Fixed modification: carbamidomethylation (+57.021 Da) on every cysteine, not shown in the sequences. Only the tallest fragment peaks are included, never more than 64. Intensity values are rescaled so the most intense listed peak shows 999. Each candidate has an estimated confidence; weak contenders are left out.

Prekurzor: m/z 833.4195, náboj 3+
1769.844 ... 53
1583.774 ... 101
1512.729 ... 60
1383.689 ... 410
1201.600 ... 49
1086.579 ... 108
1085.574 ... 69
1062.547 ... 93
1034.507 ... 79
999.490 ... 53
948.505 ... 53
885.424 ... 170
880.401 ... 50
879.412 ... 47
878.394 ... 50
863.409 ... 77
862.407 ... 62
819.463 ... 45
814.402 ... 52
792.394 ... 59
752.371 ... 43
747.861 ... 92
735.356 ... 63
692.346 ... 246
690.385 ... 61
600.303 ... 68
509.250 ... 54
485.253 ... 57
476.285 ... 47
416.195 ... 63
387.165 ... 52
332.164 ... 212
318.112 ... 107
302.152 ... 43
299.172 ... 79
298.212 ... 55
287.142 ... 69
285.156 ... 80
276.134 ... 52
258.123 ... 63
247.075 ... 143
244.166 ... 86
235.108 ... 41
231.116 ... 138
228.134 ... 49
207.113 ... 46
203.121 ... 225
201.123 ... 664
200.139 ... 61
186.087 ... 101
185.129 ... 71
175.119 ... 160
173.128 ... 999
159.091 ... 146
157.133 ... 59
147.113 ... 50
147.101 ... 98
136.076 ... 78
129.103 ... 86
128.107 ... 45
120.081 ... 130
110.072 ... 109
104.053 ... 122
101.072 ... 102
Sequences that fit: {"TVMVANIWAEPSHNEETLSTLR": "confident, 99%"}
Mass error: +3.8 ppm
Share of listed intensity explained: 70%
Cleavages seen: 13 of 21
Order not fixed by the main ion series: T1-V2, A5-I7, P11-S12, E16-L18, S19-L21
Fragment annotation: 175.119 -> y1; 476.285 -> y4; 819.463 -> y7; 948.505 -> y8; 1062.547 -> y9; 600.303 -> y10^2; 1383.689 -> y12; 692.346 -> y12^2; 1512.729 -> y13; 1583.774 -> y14; 792.394 -> y14^2; 1769.844 -> y15; 885.424 -> y15^2; 1034.507 -> y18^2; 201.123 -> b2; 332.164 -> b3; 747.861 -> y13-H2O^2; 173.128 -> a2; 186.087 -> int AN; 200.139 -> int NI-CO; 203.121 -> int VM-CO; 228.134 -> int NI; 231.116 -> int VM; 258.123 -> int WA; 285.156 -> int VAN; 299.172 -> int ANI; 302.152 -> int MVA; 387.165 -> int WAE; 416.195 -> int MVAN; 485.253 -> int ANIW; 104.053 -> Imm-M; 110.072 -> Imm-H; 159.091 -> Imm-W

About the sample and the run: This sample is of Chlamydomonas reinhardtii origin. The study asks how different transition zone proteins control the protein composition of cilia in Chlamydomonas reinhardtii. Cilia were isolated from wild type and three transition zone mutants (tctn1, cep290, nphp4) and profiled by label-free proteomics. Experimental condition: strain: 21gr (CC-1690, mt+); genotype: wild type; material: cilia. The digesting enzyme was trypsin. The instrument in this experiment was Q Exactive HF; ions were fragmented by HCD.